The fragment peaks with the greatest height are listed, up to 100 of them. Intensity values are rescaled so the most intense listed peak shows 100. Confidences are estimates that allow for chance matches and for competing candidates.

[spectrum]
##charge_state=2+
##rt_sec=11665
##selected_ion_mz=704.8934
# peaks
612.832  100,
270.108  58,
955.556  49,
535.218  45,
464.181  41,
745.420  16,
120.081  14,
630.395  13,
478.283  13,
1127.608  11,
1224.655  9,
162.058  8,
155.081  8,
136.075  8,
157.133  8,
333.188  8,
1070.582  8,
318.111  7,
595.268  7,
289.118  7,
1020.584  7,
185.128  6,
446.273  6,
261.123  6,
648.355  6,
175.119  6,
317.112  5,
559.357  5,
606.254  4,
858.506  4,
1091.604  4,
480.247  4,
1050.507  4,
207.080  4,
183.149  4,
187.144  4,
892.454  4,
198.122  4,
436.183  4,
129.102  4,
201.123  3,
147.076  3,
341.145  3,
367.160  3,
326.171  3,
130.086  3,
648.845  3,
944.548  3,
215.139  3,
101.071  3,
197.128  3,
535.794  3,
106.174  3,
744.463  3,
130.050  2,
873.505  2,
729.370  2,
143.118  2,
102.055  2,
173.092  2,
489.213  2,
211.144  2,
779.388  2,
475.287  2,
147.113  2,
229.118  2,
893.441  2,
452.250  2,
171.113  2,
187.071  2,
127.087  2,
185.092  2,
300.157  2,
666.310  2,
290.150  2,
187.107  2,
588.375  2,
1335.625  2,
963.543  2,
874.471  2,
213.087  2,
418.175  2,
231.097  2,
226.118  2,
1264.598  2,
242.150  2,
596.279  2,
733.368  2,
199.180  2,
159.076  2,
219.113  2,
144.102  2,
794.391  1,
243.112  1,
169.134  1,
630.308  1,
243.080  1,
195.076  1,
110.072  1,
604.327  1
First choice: LAPGDPIDALLGTR [99%]
Mods: none
Elemental formula: C62H105N17O20
Precursor error: +0.0 ppm
Intensity explained: 60%
Bond coverage: 12 of 13
Residues whose order the peaks leave open: G12-T13
Matched peaks:
- 612.832: y12(2+)
- 270.108: internal PGD
- 955.556: y9
- 745.420: y7
- 630.395: y6
- 478.283: y9(2+)
- 1127.608: y11
- 1224.655: y12
- 155.081: internal PG
- 157.133: a2
- 333.188: y3
- 1070.582: y10
- 595.268: internal PGDPID
- 185.128: b2
- 446.273: y4
- 648.355: y13(2+)
- 175.119: y1
- 559.357: y5
- 858.506: y8
- 480.247: internal PGDPI
- 183.149: internal PI-CO
- 201.123: internal ID-CO
- 341.145: internal APGD
- 367.160: internal PGDP
- 326.171: internal DPI
- 648.845: y13(2+) M+1
- 535.794: y10(2+)
- 143.118: internal LG-CO
- 211.144: internal PI
- 779.388: b8
- 229.118: internal ID
- 171.113: internal LG
- 187.071: internal DA
- 127.087: internal PG-CO
- 185.092: internal DP-CO
- 300.157: internal IDA
- 213.087: internal DP
- 226.118: internal APG
- 596.279: internal PGDPID M+1
- 159.076: internal GT
- 604.327: y12-NH3(2+)

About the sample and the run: Digestion of the proteins employed trypsin. The instrument in this experiment was Q Exactive; ions were fragmented by HCD.